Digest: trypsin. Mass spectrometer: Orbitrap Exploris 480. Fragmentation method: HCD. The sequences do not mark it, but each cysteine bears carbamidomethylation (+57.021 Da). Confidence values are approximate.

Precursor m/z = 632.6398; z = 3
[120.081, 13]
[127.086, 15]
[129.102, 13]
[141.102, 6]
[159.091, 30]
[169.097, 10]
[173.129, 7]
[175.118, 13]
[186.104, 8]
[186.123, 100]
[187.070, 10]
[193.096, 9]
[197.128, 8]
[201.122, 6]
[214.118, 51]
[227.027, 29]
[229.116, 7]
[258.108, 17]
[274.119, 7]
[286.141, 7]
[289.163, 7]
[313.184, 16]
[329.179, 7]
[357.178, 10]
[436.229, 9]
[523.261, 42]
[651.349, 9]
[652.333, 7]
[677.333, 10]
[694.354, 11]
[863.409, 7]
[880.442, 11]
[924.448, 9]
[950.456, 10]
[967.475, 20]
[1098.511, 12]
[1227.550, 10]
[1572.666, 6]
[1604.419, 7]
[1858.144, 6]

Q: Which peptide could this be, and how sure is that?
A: NVVAGEVEMSWK(+43.01)SFNR - 90%

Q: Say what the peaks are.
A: {"immonium F": 120.081, "immonium W": 159.091, "y1": 175.118, "a2": 186.123, "internal GE": 187.070, "internal EV-CO": 201.122, "b2": 214.118, "internal EV": 229.116, "internal AGE": 258.108, "internal SW": 274.119, "internal GEV": 286.141, "y2": 289.163, "b3": 313.184, "internal VAGE": 357.178, "y3": 436.229, "y4": 523.261, "b7-H2O": 651.349, "b7-NH3": 652.333, "y5-NH3": 677.333, "y5": 694.354, "y6-NH3": 863.409, "y6": 880.442, "y7-NH3": 950.456, "y7": 967.475, "y8": 1098.511, "y9": 1227.550}

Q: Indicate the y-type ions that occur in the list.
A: y1, y2, y3, y4, y5, y6, y7, y8 and y9.

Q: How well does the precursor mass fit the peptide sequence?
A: m/z calculated: 632.6405. Resulting error: -1.1 ppm.

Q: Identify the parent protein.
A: Villin-1 (VIL1, P09327), residues 147 to 162.